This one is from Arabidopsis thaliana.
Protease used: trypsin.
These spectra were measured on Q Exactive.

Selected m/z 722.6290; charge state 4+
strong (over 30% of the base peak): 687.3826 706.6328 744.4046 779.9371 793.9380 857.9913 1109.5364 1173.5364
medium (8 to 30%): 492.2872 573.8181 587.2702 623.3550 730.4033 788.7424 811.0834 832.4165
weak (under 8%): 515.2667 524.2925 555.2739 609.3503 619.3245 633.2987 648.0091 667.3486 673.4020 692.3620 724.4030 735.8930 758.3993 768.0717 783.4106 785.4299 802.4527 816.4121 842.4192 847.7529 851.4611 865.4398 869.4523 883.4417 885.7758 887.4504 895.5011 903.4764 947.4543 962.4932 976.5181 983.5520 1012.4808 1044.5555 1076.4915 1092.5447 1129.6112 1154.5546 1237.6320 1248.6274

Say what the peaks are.
ion	m/z
y4+	524.29
y7+	947.45
y8+	1076.49
y9+	1173.54
y9++	587.27
b4+	515.27
b8+	983.55
b8++	492.29
b9++	573.82
b10++	623.36
b11++	687.38
b12++	744.40
b13++	793.94
b14++	857.99
b17++	1044.56
b19+++	788.74
b20+++	832.42
y7-CH4SO+	883.44
y8-CH4SO+	1012.48
y9-CH4SO+	1109.54
y9-CH4SO++	555.27
y10-CH4SO+	1237.63
b6-NH3+	724.40
b9-NH3+	1129.61
b12-NH3++	735.89
b13-NH3++	785.43
p-CH4SO++++	706.63

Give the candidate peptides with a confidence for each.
{"SRRDILLEYVQNVKPEFM[+15.9949]EMFVK": "good, 90%", "SRRDILLEYVQNVKPEFMEM[+15.9949]FVK": "speculative, 10%"}
The doubt is over which residue is modified.